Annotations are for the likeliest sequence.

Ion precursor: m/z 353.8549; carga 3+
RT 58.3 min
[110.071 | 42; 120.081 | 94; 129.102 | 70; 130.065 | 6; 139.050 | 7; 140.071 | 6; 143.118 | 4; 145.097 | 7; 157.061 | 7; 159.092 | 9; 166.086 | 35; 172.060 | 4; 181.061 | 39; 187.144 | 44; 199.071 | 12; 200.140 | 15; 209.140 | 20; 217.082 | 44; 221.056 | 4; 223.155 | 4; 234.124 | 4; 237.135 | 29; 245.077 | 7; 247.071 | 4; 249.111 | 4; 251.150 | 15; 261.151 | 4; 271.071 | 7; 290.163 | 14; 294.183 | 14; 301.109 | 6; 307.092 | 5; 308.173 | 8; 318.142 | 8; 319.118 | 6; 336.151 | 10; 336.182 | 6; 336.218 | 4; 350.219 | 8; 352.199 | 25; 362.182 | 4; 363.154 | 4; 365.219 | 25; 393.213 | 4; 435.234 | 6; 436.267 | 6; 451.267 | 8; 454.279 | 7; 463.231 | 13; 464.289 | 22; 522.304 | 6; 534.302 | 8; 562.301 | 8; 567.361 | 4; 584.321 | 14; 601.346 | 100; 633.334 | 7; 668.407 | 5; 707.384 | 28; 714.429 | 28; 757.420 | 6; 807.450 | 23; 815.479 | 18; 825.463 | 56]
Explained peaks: {"110.071": "H immonium", "120.081": "F immonium", "166.086": "y1", "200.140": "AK internal", "209.140": "HV-28 internal", "217.082": "a2", "223.155": "LH-28 internal", "237.135": "HV internal", "245.077": "b2", "251.150": "LH internal", "294.183": "y2", "308.173": "HVA internal", "350.219": "LHV internal", "352.199": "TLH internal", "365.219": "y3", "436.267": "HVAK internal", "451.267": "TLHV internal", "464.289": "y4", "584.321": "y5-17", "601.346": "y5", "714.429": "y6", "815.479": "y7"}
Potential peptides:
#1 DETLHVAKF, 99%
Modifications: none | Molecular formula: C48H74N12O15 | Calculated mass: 1058.5397 Da | Mass error: +3.0 ppm | Intensity explained: 54% | From protein: Kinesin-like protein KIF20A (KIF20A, O95235) | Residues whose order the peaks leave open: D1-E2

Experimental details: Organism of origin: Homo sapiens. Sample conditions: material: primary tumor tissue (large intestine); clinical group: colorectal adenocarcinoma; extract: HLA class I peptides (W6/32 immunoprecipitation). There was no protease digestion in this experiment. Data acquired on Orbitrap Ascend.